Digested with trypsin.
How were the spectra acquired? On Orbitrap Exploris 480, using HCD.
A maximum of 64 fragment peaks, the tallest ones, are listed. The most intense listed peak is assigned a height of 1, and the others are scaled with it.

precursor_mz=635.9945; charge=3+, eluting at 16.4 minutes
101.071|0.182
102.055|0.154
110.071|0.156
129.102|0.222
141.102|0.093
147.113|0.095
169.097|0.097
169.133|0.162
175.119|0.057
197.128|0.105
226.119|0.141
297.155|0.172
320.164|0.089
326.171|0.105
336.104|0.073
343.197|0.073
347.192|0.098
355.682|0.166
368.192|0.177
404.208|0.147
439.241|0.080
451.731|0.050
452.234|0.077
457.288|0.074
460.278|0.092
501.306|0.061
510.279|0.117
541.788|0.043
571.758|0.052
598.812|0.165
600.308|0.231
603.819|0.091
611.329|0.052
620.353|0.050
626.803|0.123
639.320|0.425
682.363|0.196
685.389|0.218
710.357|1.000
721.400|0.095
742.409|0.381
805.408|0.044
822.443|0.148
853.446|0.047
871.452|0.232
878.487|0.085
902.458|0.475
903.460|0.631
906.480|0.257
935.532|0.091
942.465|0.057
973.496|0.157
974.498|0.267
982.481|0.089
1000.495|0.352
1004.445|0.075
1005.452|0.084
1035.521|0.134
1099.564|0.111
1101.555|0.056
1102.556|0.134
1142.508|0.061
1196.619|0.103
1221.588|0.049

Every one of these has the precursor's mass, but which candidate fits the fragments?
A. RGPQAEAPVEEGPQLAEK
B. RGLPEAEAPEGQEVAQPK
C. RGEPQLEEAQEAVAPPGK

(A)
Ion types: b and y; matched: 21 for A, 2 for B and 1 for C.

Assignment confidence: 0.99
Annotation:
Imm-Q 101.071
Imm-E 102.055
y1-H2O 129.102
y1 147.113
internal-PV-CO 169.133
internal-PV 197.128
internal-PQ 226.119
b6++ 320.164
internal-PVE 326.171
y6++ 343.197
y3 347.192
b7++ 355.682
b8++ 404.208
b4 439.241
y4 460.278
b5 510.279
y11++ 598.812
a6 611.329
b6 639.320
a7 682.363
y6 685.389
b7 710.357
y7 742.409
y8-H2O 853.446
y8 871.452
a9 878.487
b9 906.480
y9-H2O 982.481
y9 1000.495
b10 1035.521
y10 1099.564
y11 1196.619
b12 1221.588
Probably co-isolated: APQAPSAEEITR (2+), giving b2 169.097, y1 175.119, b3 297.155, b4 368.192, y7 805.408, y8 902.458, y9 973.496, y10 1101.555